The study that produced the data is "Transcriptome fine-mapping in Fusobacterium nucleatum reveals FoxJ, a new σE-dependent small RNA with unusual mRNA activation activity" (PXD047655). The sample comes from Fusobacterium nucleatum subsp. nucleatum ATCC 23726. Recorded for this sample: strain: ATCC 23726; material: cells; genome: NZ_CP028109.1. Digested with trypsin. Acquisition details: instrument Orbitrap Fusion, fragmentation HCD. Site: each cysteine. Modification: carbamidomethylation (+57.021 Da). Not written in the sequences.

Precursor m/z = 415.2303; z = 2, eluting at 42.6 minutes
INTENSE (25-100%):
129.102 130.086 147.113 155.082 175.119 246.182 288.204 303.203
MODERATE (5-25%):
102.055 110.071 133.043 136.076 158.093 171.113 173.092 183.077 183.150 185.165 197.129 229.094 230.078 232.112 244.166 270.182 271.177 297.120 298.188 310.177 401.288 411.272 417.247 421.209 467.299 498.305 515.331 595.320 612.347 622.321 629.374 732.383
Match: EANNILR
Conf.: 99%
Molecular formula: C34H60N12O12 | Calculated monoisotopic mass: 828.4454 Da | Matched intensity: 28% | Cleavages seen: 5 of 6 | Source protein: Cell division protein FtsZ (ftsZ, D5RBA6) | Location: 182-188 | Protein's organism: Fusobacterium nucleatum | Neutral mass: 828.446 Da
Labelled peaks: y_1 (175.119), y_2 (288.204), y_3 (401.288), y_4 (515.331), y_5 (629.374), y_1-NH3 (158.093), y_2-NH3 (271.177), y_4-NH3 (498.305), y_5-NH3 (612.347), b_2-H2O (183.077), b_3-H2O (297.120), a_1 (102.055), a_2 (173.092)